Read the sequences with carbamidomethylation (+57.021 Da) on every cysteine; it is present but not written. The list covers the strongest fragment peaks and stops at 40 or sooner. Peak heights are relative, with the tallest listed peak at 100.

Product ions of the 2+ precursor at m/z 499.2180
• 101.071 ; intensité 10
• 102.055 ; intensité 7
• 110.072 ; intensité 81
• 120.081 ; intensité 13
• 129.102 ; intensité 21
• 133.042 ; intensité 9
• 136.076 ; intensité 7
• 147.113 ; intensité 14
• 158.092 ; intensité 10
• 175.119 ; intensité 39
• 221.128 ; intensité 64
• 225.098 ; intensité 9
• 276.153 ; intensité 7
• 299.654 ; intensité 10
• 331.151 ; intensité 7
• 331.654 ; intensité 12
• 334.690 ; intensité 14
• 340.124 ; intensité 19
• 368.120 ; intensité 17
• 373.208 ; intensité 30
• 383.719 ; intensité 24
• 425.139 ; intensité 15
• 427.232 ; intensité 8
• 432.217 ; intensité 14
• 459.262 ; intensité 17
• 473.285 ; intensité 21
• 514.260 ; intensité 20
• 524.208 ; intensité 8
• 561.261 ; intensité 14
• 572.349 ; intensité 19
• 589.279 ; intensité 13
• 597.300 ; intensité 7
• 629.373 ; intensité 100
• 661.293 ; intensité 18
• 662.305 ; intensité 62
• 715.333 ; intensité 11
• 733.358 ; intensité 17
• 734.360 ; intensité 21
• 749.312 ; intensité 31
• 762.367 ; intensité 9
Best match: TFCSEPEK
Estimated confidence: 99%
Modifications: only the fixed ones | Formula: C42H64N10O16S | Error: -0.8 ppm | Backbone bonds with an ion: 5 of 7 | From protein: Ceruloplasmin (Cp, Q61147) | Position in protein: 237-244 | Organism: Mus musculus | Residues the ladder does not order: T1-F2, S4-E5
Annotated peaks:
102.06: imm E
120.08: imm F
129.10: y_1-H2O
133.04: imm C(cam)
147.11: y_1
221.13: a_2
276.15: y_2
373.21: y_3
589.28: y_5
749.31: y_6

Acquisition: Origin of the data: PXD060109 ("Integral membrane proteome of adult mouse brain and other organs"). Taxonomy: Mus musculus. Conditions of this sample: genotype: wild type; material: spleen; extract: integral membrane fraction (carbonate-extracted); time: adult. Protease: trypsin.